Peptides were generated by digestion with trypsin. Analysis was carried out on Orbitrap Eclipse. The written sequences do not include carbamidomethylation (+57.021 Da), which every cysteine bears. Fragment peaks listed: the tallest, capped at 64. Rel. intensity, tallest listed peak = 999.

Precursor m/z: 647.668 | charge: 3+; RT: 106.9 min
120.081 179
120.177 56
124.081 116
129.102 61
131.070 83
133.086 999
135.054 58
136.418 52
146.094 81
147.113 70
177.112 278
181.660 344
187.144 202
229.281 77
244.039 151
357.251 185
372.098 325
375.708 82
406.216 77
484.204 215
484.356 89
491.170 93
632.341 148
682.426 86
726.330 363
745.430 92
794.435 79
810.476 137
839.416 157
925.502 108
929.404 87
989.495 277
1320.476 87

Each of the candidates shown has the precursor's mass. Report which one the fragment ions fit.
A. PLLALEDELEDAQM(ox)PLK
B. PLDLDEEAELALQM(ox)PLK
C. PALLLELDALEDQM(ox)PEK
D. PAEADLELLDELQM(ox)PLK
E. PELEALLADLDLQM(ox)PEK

D.

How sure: 99%
Ions assigned: 147.11 (y1), 357.25 (y3), 632.34 (y5), 745.43 (y6), 989.50 (y8), 484.20 (b5), 726.33 (b7), 839.42 (b8), 129.10 (y1-H2O), 810.48 (y7-CH4SO), 925.50 (y8-CH4SO)